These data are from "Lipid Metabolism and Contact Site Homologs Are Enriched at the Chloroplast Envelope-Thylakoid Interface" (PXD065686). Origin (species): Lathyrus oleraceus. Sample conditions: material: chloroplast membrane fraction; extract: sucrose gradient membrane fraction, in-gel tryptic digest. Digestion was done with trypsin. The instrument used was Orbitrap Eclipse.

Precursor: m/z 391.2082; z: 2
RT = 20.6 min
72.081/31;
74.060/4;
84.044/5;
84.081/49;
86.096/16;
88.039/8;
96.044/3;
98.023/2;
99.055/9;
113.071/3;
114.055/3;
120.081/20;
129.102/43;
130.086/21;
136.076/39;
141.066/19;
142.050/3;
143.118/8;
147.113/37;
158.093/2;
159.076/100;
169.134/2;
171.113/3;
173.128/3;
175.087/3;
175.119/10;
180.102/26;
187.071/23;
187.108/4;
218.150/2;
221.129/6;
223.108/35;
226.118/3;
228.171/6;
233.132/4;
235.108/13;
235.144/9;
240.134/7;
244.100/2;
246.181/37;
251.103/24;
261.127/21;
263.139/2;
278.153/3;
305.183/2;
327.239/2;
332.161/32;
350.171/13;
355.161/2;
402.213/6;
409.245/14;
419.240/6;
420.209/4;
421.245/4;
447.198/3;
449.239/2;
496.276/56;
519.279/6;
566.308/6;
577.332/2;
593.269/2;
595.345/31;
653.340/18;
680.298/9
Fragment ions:
  147.113 y1
  246.181 y2
  409.245 y3
  496.276 y4
  595.345 y5
  187.071 b2
  129.102 y1-H2O
  130.086 y1-NH3
  228.171 y2-H2O
  577.332 y5-H2O
  355.161 b4-H2O
  88.039 a1
  159.076 a2
  143.118 int(AV-CO)
  171.113 int(AV)
  187.108 int(VS)
  223.108 int(SY-CO)
  235.144 int(YV-CO)
  251.103 int(SY)
  263.139 int(YV)
  332.161 int(VSY-H2O)
  350.171 int(VSY)
  449.239 int(VSYV)
  72.081 imm V
  84.081 imm K-NH3
  136.076 imm Y
Top candidate: DAVSYVK
Conf.: 0.99
Modified residues: none
Monoisotopic mass: 780.4018 Da
Error: +0.1 ppm
Share of listed intensity explained: 70%
Bond coverage: 5 of 6
Taxon: Pisum sativum
Neutral mass: 780.402 Da
Order taken from the database: D1-A2